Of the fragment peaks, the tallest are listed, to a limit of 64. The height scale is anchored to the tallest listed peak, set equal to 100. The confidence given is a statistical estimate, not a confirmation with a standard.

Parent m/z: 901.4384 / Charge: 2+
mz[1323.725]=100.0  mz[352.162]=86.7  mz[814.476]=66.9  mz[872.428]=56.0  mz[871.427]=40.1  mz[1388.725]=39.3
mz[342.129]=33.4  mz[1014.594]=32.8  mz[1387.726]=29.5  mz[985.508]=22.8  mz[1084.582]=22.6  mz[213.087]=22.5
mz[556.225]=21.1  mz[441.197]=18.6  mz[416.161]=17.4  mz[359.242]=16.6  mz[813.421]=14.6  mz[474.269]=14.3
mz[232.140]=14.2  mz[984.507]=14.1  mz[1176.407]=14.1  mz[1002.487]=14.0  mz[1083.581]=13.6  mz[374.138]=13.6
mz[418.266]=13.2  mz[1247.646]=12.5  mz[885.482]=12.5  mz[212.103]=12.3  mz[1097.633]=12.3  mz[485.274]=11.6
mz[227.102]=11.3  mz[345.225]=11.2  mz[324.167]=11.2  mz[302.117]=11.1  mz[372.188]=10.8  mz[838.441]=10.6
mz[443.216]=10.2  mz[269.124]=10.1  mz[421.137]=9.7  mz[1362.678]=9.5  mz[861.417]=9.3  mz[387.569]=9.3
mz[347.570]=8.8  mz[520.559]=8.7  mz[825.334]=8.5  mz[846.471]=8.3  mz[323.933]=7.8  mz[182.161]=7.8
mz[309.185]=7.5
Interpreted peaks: 359.242 = y3 | 474.269 = y4 | 871.427 = y8 | 984.507 = y9 | 1083.581 = y10 | 213.087 = b2 | 342.129 = b3 | 441.197 = b4 | 556.225 = b5
Candidate sequences:
1) PDEVDYVIPANDDAIR (0.90)
Modifications: none | Formula: C78H120N20O29 | Error: +5.1 ppm | Protein match: Small ribosomal subunit protein uS2 (rpsB, Q8KBK6) | Species: Chlorobaculum tepidum | Precursor neutral mass: 1800.862 Da

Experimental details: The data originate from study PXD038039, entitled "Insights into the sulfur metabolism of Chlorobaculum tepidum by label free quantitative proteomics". The sample material stems from Chlorobaculum tepidum TLS. The sample: material: whole cell lysate; time: 40 hours post incubation. The protein sample was treated with trypsin for digestion. Fragmentation = HCD.